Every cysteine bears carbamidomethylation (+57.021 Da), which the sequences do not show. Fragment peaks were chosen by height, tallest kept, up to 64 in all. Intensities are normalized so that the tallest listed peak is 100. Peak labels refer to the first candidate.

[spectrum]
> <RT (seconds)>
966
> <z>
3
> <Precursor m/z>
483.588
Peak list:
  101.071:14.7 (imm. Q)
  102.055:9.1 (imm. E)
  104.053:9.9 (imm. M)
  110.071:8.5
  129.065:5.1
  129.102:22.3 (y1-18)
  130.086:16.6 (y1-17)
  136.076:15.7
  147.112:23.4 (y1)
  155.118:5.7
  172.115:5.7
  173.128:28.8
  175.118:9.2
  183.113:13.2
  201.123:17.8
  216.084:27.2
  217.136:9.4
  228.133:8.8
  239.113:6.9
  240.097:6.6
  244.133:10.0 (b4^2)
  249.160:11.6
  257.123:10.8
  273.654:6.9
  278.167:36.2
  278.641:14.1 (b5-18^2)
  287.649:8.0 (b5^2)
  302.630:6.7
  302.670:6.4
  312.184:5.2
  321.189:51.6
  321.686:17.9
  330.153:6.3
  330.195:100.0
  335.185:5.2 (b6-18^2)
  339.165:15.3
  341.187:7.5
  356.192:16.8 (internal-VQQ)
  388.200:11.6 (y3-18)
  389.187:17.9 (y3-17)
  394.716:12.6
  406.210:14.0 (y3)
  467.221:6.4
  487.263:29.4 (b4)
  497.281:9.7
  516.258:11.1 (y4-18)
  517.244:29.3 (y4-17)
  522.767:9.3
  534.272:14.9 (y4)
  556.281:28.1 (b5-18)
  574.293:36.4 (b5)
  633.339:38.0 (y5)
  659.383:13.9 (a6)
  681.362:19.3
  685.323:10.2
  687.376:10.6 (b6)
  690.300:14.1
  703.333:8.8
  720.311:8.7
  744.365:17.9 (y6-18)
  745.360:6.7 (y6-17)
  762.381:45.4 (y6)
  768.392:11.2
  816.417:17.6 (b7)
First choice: RKSDSIEVQQMK (confident, 99%)
PTMs: none; Molecular formula: C59H105N19O21S; Share of listed intensity explained: 47%; Precursor neutral mass: 1447.742 Da; Residues whose order the peaks leave open: R1-D4, Q10-M11

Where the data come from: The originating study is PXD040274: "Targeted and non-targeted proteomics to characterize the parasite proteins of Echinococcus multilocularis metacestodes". Derived from Echinococcus multilocularis. Sample conditions: material: metacestode vesicle tissue; method: nanoLC C18, Q Exactive, data-dependent label-free. Protein digestion was performed with trypsin. The peptide ions were fragmented by HCD.